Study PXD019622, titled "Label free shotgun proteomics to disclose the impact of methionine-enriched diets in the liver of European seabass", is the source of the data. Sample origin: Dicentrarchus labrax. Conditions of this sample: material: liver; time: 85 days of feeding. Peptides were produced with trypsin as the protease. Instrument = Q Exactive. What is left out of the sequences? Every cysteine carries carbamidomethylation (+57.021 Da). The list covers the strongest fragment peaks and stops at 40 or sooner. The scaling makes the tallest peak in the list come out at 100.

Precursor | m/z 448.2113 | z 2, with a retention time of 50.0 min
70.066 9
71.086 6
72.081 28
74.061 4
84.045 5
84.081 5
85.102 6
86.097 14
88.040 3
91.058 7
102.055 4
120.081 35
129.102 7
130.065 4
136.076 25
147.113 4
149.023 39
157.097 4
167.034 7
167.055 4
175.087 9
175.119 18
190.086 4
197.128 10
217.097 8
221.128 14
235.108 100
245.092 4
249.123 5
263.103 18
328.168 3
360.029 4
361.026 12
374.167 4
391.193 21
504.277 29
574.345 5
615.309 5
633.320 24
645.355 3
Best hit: DFEISER, 0.95
Modifications: none
Formula: C38H58N10O15
Theoretical neutral mass: 894.4083 Da
Intensity explained: 55%
Cleavages seen: 4 of 6
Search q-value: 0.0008
Precursor neutral mass: 894.408 Da
Ions assigned:
- y1+, 175.119
- y3+, 391.193
- y4+, 504.277
- y5+, 633.320
- b2+, 263.103
- y3-NH3+, 374.167
- y5-H2O+, 615.309
- b2-H2O+, 245.092
- a1+, 88.040
- a2+, 235.108
- imm. E-H2O, 84.045
- imm. L/I, 86.097
- imm. E, 102.055
- imm. F, 120.081